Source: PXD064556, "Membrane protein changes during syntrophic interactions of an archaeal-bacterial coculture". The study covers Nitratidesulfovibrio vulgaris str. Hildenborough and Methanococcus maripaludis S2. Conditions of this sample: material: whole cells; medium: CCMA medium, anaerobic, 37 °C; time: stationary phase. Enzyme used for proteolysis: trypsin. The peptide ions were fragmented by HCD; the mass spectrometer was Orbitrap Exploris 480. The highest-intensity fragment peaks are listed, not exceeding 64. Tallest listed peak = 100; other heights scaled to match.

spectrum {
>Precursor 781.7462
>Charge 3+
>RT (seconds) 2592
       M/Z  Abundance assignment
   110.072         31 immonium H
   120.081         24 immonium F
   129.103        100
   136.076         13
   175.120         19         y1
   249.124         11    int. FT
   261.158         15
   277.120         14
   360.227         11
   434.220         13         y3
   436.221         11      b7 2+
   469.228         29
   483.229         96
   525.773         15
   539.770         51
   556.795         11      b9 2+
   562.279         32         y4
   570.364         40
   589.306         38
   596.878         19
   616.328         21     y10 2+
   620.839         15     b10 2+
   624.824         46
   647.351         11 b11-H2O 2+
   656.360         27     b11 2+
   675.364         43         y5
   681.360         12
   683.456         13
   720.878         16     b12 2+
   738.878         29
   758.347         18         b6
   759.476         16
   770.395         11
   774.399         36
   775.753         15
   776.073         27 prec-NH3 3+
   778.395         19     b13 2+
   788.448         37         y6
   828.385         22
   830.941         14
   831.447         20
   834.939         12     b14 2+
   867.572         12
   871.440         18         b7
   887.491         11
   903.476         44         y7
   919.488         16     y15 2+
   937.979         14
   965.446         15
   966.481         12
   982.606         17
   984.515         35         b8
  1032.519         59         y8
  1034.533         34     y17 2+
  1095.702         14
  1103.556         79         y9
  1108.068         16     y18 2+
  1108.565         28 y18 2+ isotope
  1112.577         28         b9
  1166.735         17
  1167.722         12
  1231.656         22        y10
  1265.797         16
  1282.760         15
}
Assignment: KFTEHDLLQKAEDIIQQMR (firm)
Modifications: none
Formula: C102H167N29O32S
Calculated monoisotopic mass: 2342.2053 Da
Cleavages seen: 15 of 18
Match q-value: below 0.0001
Protein: Damage-control phosphatase ARMT1-like metal-binding domain-containing protein (DVU_1887, Q72AV3)
Taxon: Nitratidesulfovibrio vulgaris